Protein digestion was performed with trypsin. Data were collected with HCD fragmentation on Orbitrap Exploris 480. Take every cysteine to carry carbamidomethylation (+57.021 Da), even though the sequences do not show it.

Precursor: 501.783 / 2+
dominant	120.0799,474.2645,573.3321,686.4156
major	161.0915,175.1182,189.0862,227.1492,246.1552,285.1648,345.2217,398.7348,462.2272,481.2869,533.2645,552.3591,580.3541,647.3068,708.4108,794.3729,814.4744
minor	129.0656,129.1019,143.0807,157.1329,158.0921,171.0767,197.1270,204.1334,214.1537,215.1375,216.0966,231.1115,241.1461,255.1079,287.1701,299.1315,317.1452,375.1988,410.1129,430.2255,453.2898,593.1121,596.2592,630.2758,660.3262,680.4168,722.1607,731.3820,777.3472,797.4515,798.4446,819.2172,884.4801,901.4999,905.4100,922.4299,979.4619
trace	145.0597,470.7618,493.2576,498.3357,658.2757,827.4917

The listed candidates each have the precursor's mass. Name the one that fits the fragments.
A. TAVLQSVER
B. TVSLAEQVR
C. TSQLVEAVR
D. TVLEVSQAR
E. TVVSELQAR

Candidate C. The b and y ion matches total 2 for A, 2 for B, 11 for C, 3 for D and 3 for E.

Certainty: confident, 99%
Ions assigned: y1-NH3 = 158.0921 | a2 = 161.0915 | b2-H2O = 171.0767 | y1 = 175.1182 | b2 = 189.0862 | int. SQ = 216.0966 | y5^2 = 287.1701 | b3-H2O = 299.1315 | b3 = 317.1452 | y3 = 345.2217 | y7-H2O^2 = 398.7348 | b4 = 430.2255 | y4 = 474.2645 | y5 = 573.3321 | y6 = 686.4156 | y7-NH3 = 797.4515 | y7 = 814.4744 | y8-NH3 = 884.4801 | y8 = 901.4999